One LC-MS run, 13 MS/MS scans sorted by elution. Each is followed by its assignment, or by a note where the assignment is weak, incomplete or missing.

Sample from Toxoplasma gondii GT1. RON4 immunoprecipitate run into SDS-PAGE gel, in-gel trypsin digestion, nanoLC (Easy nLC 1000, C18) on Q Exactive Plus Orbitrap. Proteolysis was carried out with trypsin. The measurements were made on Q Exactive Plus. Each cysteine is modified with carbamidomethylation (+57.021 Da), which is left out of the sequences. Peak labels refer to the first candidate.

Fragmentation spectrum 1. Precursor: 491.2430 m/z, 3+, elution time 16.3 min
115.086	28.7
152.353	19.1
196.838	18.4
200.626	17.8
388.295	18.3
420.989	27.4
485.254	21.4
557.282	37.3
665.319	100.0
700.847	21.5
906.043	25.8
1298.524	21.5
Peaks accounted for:
- a2, 115.09
- y9^2+, 557.28
- y11^2+, 665.32
- y12^2+, 700.85
Candidate: AASETERPETPQR
ID confidence: 90%
Elemental formula: C59H98N20O24; Stretches of unproven order: S3-E4, T5-R13

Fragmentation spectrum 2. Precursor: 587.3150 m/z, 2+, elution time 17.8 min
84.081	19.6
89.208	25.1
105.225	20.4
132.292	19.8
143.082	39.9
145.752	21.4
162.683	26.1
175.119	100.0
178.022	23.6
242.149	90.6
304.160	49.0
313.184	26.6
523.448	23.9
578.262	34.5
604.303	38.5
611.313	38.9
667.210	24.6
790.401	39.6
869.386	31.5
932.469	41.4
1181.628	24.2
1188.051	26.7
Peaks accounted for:
- imm(K-NH3), 84.08
- b2, 143.08
- b3, 242.15
- b4, 313.18
- y6, 604.30
- y8, 790.40
- y10, 932.47
Candidate: AAVAASVNGTQGK
ID confidence: 90%
Elemental formula: C48H84N16O18; Stretches of unproven order: S6-V7, N8-K13

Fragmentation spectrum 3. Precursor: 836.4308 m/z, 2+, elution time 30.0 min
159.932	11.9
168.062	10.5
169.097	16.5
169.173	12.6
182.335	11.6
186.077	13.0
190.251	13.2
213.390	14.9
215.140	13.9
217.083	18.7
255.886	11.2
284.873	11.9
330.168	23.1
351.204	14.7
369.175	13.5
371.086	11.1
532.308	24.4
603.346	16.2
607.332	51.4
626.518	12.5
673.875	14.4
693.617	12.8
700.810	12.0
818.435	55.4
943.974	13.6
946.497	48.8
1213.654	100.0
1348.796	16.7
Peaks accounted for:
- PA internal, 169.10
- b2, 215.14
- TD internal, 217.08
- b3, 330.17
- y6, 532.31
- y7, 603.35
- y13^2+, 607.33
- y9, 818.44
- y10, 946.50
- y13, 1213.65
Candidate: LTDEPAVQSQAGGLASK
ID confidence: 90%
Elemental formula: C70H118N20O27; Stretches of unproven order: L1-T2, P5-V7, S9-Q10, G12-K17

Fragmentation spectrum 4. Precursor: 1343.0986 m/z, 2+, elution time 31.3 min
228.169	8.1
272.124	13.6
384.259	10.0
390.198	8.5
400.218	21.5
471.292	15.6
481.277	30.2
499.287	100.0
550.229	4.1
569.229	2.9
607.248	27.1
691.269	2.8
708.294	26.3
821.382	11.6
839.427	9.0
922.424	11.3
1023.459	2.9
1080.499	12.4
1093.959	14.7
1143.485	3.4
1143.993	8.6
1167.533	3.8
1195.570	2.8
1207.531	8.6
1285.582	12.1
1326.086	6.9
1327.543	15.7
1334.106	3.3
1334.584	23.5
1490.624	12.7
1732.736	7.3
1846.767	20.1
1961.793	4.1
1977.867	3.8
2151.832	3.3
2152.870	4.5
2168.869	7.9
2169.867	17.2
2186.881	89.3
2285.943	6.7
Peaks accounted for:
- VK internal, 228.17
- b3, 272.12
- GVKV internal, 384.26
- y3, 390.20
- b4, 400.22
- a5, 471.29
- b5-H2O, 481.28
- b5, 499.29
- y4, 550.23
- PQDNN internal, 569.23
- y5, 607.25
- y6-NH3, 691.27
- y6, 708.29
- y7, 821.38
- b8, 839.43
- y8, 922.42
- y9, 1023.46
- y10, 1080.50
- y19^2+, 1093.96
- y20^2+, 1143.49
- y20^2+ M+1, 1143.99
- y11, 1167.53
- b11, 1195.57
- y21^2+, 1207.53
- y23^2+, 1285.58
- y12, 1327.54
- p-H2O^2+, 1334.11
- p-NH3^2+, 1334.58
- y13, 1490.62
- y15, 1732.74
- y16, 1846.77
- y17, 1961.79
- b18, 1977.87
- y19-H2O, 2168.87
- y19-NH3, 2169.87
- y19, 2186.88
- y20, 2285.94
Candidate: DGVKVPQDNNQYCSGTTLTGCNEK
ID confidence: 99%
Elemental formula: C108H173N33O43S2; Stretches of unproven order: G2-V3, P6-Q7, N10-Q11, N22-K24

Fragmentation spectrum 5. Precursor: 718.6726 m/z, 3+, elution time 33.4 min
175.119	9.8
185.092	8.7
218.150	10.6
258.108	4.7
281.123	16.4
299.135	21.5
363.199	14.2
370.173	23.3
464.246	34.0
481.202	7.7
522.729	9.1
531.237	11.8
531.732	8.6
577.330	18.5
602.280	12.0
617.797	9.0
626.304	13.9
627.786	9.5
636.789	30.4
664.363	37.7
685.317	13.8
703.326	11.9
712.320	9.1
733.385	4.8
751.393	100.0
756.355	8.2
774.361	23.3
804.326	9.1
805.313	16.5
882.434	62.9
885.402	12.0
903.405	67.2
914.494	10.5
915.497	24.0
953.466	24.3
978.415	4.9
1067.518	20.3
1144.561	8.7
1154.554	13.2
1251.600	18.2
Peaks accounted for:
- y1, 175.12
- PS internal, 185.09
- DAA internal, 258.11
- PSN-H2O internal, 281.12
- PSN internal, 299.14
- y3, 363.20
- PSNA internal, 370.17
- y4, 464.25
- b5, 531.24
- y5, 577.33
- b6, 602.28
- y12^2+, 626.30
- b13-H2O^2+, 627.79
- b13^2+, 636.79
- y6, 664.36
- b7-H2O, 685.32
- b7, 703.33
- y7-H2O, 733.39
- y7, 751.39
- b8-H2O, 756.36
- b8, 774.36
- y8, 882.43
- b9-H2O, 885.40
- b9, 903.41
- y9, 953.47
- y10, 1067.52
- y11, 1154.55
- y12, 1251.60
Candidate: KTDDAATAEPSNAMSSLTSTR
ID confidence: 99%
Elemental formula: C85H144N26O37S; Stretches of unproven order: K1-A5, S19-T20

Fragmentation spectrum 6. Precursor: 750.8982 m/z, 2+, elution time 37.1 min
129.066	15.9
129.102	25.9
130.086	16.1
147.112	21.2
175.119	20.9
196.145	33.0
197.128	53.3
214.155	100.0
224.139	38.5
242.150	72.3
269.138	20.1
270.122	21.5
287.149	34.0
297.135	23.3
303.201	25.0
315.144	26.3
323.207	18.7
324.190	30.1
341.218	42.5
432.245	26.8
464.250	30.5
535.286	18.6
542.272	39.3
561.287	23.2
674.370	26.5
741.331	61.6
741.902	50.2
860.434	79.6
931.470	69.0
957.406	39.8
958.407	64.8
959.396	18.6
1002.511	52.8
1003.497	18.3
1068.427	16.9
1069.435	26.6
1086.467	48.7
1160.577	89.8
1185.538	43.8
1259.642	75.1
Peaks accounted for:
- AG internal, 129.07
- y1-H2O, 129.10
- y1-NH3, 130.09
- y1, 147.11
- a2, 214.16
- b2-H2O, 224.14
- b2, 242.15
- y3, 303.20
- b3-H2O, 323.21
- b3-NH3, 324.19
- b3, 341.22
- y4, 432.25
- y5, 561.29
- y6, 674.37
- y8, 860.43
- y9, 931.47
- y10, 1002.51
- y12, 1160.58
- y13, 1259.64
Candidate: QLVGTAAGEIEEGVK
ID confidence: 99%
Elemental formula: C64H109N17O24; Stretches of unproven order: Q1-L2, G4-T5, G8-E9, G13-V14

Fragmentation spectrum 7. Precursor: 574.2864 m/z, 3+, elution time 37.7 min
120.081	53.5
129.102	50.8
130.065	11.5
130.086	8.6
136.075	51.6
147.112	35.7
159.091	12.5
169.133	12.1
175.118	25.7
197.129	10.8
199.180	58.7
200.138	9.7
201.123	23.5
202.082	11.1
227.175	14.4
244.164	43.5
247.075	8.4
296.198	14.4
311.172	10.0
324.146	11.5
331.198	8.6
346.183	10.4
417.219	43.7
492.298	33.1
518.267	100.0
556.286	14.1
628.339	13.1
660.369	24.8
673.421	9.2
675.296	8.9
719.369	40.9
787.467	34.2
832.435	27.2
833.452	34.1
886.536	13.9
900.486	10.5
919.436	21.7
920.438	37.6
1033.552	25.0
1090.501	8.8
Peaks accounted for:
- imm(W), 159.09
- y1, 175.12
- b3-H2O, 311.17
- y3, 346.18
- y4, 417.22
- y5, 518.27
- b5, 675.30
- y8, 832.44
- b9, 1090.50
Candidate: KEACWTISNITAGNR
ID confidence: 99%
Elemental formula: C72H117N23O24S; Stretches of unproven order: K1-W5, T6-I7, S8-N9, G13-N14

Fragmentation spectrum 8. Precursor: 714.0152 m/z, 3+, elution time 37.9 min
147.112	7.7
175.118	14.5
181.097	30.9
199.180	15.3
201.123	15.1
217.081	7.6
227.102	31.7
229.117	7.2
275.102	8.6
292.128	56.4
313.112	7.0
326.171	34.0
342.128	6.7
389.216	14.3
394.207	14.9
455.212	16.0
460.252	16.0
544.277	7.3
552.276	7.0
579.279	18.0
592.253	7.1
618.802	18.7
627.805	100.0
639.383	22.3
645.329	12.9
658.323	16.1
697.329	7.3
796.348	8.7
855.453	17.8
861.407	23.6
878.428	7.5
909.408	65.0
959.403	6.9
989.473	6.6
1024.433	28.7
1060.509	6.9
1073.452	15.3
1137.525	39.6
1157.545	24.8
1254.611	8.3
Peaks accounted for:
- y1, 147.11
- a2, 201.12
- TD internal, 217.08
- PE internal, 227.10
- b2, 229.12
- b3, 326.17
- DPE internal, 342.13
- y4, 389.22
- PPAQ internal, 394.21
- b4, 455.21
- y5, 460.25
- PEVFA internal, 544.28
- y12^2+, 579.28
- y13-H2O^2+, 618.80
- y13^2+, 627.81
- y7, 645.33
- PEVFAN internal, 658.32
- y9, 861.41
- y10, 989.47
- y11, 1060.51
- y12, 1157.55
- y13, 1254.61
Candidate: IDPEVFANPPAQTDNAAGNAK
ID confidence: 99%
Elemental formula: C92H142N26O33; Stretches of unproven order: I1-D2, V5-N8, T13-D14, N15-A16, G18-A20

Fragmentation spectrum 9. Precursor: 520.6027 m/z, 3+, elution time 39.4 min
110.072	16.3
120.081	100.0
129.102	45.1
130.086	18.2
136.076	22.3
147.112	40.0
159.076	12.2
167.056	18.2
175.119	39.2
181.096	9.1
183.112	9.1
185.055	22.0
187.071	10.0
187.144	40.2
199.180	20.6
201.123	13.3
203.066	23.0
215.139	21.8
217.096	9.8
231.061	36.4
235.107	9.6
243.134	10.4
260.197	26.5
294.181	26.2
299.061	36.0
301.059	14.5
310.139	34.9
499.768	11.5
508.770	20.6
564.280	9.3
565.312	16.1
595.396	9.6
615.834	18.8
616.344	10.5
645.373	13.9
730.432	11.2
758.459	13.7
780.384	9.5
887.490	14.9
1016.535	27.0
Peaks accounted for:
- y1, 175.12
- a2, 203.07
- b2, 231.06
- y8-H2O^2+, 499.77
- y8^2+, 508.77
- y9^2+, 565.31
- y10^2+, 615.83
- y5, 645.37
- y6, 758.46
- y7, 887.49
- y8, 1016.54
Candidate: DDVTLEEINKIDR
ID confidence: 99%
Elemental formula: C65H110N18O26; Stretches of unproven order: N9-D12

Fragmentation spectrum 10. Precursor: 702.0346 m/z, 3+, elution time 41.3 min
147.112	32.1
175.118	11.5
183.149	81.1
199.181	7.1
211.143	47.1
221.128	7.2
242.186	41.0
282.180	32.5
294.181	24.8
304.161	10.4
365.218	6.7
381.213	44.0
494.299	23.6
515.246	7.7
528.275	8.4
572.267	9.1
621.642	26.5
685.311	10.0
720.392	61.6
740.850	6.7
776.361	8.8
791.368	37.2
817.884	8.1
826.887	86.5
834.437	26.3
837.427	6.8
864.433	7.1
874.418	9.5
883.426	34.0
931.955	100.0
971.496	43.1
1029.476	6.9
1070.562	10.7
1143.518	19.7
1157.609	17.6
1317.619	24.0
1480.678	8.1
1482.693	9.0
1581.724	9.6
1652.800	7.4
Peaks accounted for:
- y1, 147.11
- PL-CO internal, 183.15
- PL internal, 211.14
- b2, 242.19
- PLA internal, 282.18
- y2, 294.18
- y3, 381.21
- y4, 494.30
- y16^3+, 621.64
- y6, 720.39
- y12^2+, 740.85
- y13^2+, 791.37
- y14-H2O^2+, 817.88
- y14^2+, 826.89
- y7, 834.44
- y15-H2O^2+, 874.42
- y15^2+, 883.43
- y16^2+, 931.96
- y8, 971.50
- y9, 1070.56
- y10, 1157.61
- y11, 1317.62
- y12, 1480.68
- y13, 1581.72
- y14, 1652.80
Candidate: LKPLATYCSVHNPEISFK
ID confidence: 99%
Elemental formula: C96H150N24O27S; Stretches of unproven order: L1-K2, P13-E14

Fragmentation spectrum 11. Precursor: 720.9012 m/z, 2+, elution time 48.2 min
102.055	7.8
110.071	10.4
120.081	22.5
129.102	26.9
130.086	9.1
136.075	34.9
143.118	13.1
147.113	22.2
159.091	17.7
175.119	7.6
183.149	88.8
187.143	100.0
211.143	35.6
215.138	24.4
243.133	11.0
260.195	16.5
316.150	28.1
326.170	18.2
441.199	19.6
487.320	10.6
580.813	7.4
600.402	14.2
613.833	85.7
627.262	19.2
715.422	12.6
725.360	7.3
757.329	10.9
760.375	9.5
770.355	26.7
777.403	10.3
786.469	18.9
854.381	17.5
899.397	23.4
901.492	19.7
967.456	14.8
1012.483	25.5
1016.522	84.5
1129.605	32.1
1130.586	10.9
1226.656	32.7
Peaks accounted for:
- y1-H2O, 129.10
- y1-NH3, 130.09
- y1, 147.11
- IP-CO internal, 183.15
- a2, 187.14
- IP internal, 211.14
- b2, 215.14
- y2, 260.20
- PLD internal, 326.17
- PLDD internal, 441.20
- y4, 487.32
- y5, 600.40
- y11^2+, 613.83
- PLDDAD internal, 627.26
- y6, 715.42
- y7, 786.47
- y8, 901.49
- y9, 1016.52
- y10, 1129.61
- y11, 1226.66
Candidate: TIPLDDADINILK
ID confidence: 99%
Elemental formula: C64H109N15O22; Stretches of unproven order: T1-I2, N10-I11

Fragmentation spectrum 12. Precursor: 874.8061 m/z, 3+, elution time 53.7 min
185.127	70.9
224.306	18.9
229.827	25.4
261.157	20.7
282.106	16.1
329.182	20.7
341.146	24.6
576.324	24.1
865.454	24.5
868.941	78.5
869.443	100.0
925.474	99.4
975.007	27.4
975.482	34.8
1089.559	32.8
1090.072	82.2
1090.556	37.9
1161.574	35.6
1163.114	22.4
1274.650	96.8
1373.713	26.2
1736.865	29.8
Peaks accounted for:
- b2, 185.13
- LF internal, 261.16
- TQV internal, 329.18
- y15^2+, 868.94
- y15^2+ M+1, 869.44
- y16^2+, 925.47
- y17^2+, 975.01
- y8, 975.48
- y19^2+, 1089.56
- y10, 1161.57
- y20^2+, 1163.11
- y11, 1274.65
- y12, 1373.71
- y15, 1736.87
Candidate: IALFTQVLPEHVISVHDVANTYR
ID confidence: 90%
Elemental formula: C120H188N32O34; Stretches of unproven order: I1-A2, T5-Q6, P9-H11, S14-V15, H16-R23

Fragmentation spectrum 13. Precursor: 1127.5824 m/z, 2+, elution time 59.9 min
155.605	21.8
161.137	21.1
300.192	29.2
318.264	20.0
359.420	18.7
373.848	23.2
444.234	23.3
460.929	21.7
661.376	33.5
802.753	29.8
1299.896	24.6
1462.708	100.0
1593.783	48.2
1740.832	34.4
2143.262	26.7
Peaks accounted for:
- b3, 300.19
- y13, 1462.71
- y14, 1593.78
- y15, 1740.83
Candidate: VISLTFMSEELDQTSLAELK
ID confidence: 60%
Competing matches: anything else (prob. 40%)